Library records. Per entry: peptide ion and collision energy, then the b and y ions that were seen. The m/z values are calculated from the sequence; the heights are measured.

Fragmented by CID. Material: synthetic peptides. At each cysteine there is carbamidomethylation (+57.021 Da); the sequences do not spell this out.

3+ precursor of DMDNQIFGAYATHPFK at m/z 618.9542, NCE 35
804.894/100.0 [y14^2+]
747.380/10.0 [y13^2+]
569.788/6.0 [y10^2+]
247.075/4.0 [b2]
690.359/3.0 [y12^2+]
496.253/2.0 [y9^2+]
626.330/2.0 [y11^2+]
700.378/2.0 [y6]
604.203/1.0 [b5]

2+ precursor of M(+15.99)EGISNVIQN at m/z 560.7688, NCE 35
860.418/100.0 [b8]
988.477/72.2 [b9]
747.334/51.1 [b7]
261.119/41.1 [y2]
374.203/38.9 [y3]
447.191/18.9 [b4]
648.266/17.8 [b6]
473.272/15.6 [y4]
534.223/10.0 [b5]
674.347/8.9 [y6]
587.315/6.7 [y5]
844.452/3.3 [y8]
277.085/2.2 [b2]
334.107/2.2 [b3]

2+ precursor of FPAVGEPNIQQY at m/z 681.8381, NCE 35
601.298/100.0 [b6]
925.478/93.8 [b9]
1053.536/79.0 [b10]
762.378/61.7 [y6]
438.198/29.6 [y3]
310.140/28.4 [y2]
812.394/22.2 [b8]
415.234/13.6 [b4]
472.255/12.3 [b5]
1181.595/12.3 [b11]
665.325/11.1 [y5]
948.442/11.1 [y8]
551.282/6.2 [y4]
316.166/3.7 [b3]
245.128/2.5 [b2]
698.351/2.5 [b7]
891.421/2.5 [y7]
1047.510/2.5 [y9]

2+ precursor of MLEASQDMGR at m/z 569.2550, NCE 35
893.378/100.0 [y8]
764.336/67.0 [y7]
693.298/63.0 [y6]
245.132/33.0 [b2]
374.174/26.0 [b3]
478.208/24.0 [y4]
606.266/22.0 [y5]
445.212/20.0 [b4]
503.735/15.0 [y9^2+]
363.181/13.0 [y3]
447.193/11.0 [y8^2+]
232.140/10.0 [y2]
775.329/8.0 [b7]
532.244/7.0 [b5]
660.302/7.0 [b6]
1006.462/7.0 [y9]
906.370/6.0 [b8]
347.153/2.0 [y6^2+]
963.391/2.0 [b9]
175.119/1.0 [y1]